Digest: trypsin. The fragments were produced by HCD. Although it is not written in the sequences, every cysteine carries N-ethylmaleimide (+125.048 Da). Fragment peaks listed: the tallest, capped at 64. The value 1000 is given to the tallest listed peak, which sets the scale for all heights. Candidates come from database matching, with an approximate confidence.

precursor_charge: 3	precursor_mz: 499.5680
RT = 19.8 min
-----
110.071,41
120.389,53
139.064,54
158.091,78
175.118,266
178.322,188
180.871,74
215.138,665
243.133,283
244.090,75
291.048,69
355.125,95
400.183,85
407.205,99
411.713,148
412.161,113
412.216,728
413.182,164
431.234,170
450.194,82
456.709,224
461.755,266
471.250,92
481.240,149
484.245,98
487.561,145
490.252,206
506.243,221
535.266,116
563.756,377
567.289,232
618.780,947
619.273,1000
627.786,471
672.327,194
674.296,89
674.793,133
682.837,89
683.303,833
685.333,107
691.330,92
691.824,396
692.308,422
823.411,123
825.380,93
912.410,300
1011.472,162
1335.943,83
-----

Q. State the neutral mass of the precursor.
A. Subtract 1.00728 from the m/z and multiply the result by 3: 1495.682 Da.

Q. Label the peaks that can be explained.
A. 175.12 [y1 +R] | 407.21 [y3 +TM] | 535.27 [y4 +Q] | 912.41 [y7 +SH(+15.99)H] | 456.71 [y7(2+)] | 1011.47 [y8 +V] | 506.24 [y8(2+)] | 563.76 [y9(2+) +D] | 627.79 [y10(2+) +Q] | 692.31 [y11(2+) +E] | 243.13 [b2 +LE] | 825.38 [b7] | 158.09 [y1-NH3] | 618.78 [y10-H2O(2+)] | 619.27 [y10-NH3(2+)] | 683.30 [y11-H2O(2+)] | 215.14 [a2] | 110.07 [immonium H]

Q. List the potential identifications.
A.
1) LEQDVSH(+15.99)HQTMR (prob. 90%)
2) LEQDVSHHQTM(+15.99)R (prob. 5%)

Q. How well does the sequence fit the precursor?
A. Theoretical m/z = 499.5685, thus error = -1.1 ppm.